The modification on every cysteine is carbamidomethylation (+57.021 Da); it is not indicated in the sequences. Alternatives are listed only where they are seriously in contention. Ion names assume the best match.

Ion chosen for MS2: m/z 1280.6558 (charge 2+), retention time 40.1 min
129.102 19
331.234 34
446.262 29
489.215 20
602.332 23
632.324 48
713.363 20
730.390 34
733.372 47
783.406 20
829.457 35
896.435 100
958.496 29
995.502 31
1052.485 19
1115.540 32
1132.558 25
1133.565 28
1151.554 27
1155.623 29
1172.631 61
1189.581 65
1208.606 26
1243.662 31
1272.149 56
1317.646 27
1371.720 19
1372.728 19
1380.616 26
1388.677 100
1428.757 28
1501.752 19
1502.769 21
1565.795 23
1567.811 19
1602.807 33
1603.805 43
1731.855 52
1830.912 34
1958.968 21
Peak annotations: 331.234: y(3) +ALK | 446.262: y(4) +D | 632.324: y(6) +GE | 733.372: y(7) +T | 896.435: y(8) +Y | 995.502: y(9) +V | 1132.558: y(10) +H | 1189.581: y(11) +G | 1317.646: y(12) +Q | 1388.677: y(13) +A | 1501.752: y(14) +I | 1602.807: y(15) +T | 1731.855: y(16) +E | 1830.912: y(17) +V | 1958.968: y(18) +Q | 602.332: b(5) | 730.390: b(6) +Q | 829.457: b(7) +V | 958.496: b(8) +E | 1172.631: b(10) +TI | 1243.662: b(11) +A | 1371.720: b(12) +Q | 1428.757: b(13) +G | 1565.795: b(14) +H | 783.406: b(14)(2+) | 1115.540: b(20)(2+) | 129.102: y(1)-H2O | 1151.554: y(21)-NH3(2+) | 713.363: b(6)-NH3 | 1272.149: precursor-NH3(2+) | 489.215: internal-TMQQ | 1133.565: y(10) iso1 | 1372.728: b(12) iso1 | 1603.805: y(15) iso1
Leading candidate: KLTMQQVETIAQGHVYTGEDALK
ID confidence: very high
Modifications: none | Molecular formula: C111H182N30O37S | Calculated mass: 2559.3003 Da | Intensity explained: 90% | Backbone bonds with an ion: 15 of 22 | Order taken from the database: K1-Q5, G18-E19, A21-K23

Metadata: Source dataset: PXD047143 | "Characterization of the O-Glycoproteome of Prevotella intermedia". The sample was sourced from Prevotella intermedia ATCC 25611 = DSM 20706. Conditions of this sample: strain: ATCC 25611. Proteins were subjected to digestion with trypsin. Instrument for these spectra: Orbitrap Fusion Lumos.